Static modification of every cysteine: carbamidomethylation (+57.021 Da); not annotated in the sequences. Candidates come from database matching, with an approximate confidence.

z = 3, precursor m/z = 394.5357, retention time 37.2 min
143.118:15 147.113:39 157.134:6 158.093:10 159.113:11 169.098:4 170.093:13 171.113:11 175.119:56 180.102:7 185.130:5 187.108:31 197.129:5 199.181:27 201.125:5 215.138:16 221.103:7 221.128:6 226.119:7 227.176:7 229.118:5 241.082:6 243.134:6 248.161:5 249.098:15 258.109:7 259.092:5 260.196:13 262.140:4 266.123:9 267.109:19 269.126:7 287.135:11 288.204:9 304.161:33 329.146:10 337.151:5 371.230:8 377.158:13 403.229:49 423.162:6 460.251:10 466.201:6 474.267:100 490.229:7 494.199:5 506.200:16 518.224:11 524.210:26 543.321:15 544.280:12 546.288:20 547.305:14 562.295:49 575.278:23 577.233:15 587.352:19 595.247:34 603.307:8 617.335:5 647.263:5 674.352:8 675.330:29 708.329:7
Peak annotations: 175.119 y1 +R, 304.161 y2 +E, 403.229 y3 +V, 474.267 y4 +A, 587.352 y5 +L, 267.109 b2 +EH, 524.210 b4 +QE, 595.247 b5 +A, 708.329 b6 +L, 158.093 y1-NH3, 287.135 y2-NH3, 249.098 b2-H2O, 377.158 b3-H2O, 506.200 b4-H2O, 577.233 b5-H2O, 143.118 internal AV-CO, 157.134 internal AL-CO, 171.113 internal AV, 185.130 internal AL, 201.125 internal VE-CO, 229.118 internal VE, 258.109 internal QE, 266.123 internal HQ, 329.146 internal QEA, 466.201 internal HQEA
Best hit: EHQEALAVER, 99%
Calculated mass: 1180.5836 Da
Error: +1.4 ppm
Intensity explained: 51%
Cleavages seen: 7 of 9
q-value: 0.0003
Protein: Lon protease homolog, mitochondrial (Lonp1, Q924S5)
Organism: Rattus norvegicus

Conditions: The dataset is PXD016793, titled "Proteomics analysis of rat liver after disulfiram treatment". Organism of origin: Rattus norvegicus. Liver homogenized in sodium deoxycholate buffer, reduced/alkylated (TCEP, chloroacetamide), trypsin digested, SDB-RPS StageTip cleanup; nanoLC C18 120 min gradient, Q Exactive HF-X DDA top20 HCD positive mode; MaxQuant LFQ. Experimental condition: strain: Sprague-Dawley; material: liver; treatment: none (standard diet alone); dose: 0 mg/kg body weight; medium: standard diet; time: 12 weeks. Cleaved with trypsin. Fragmentation: HCD.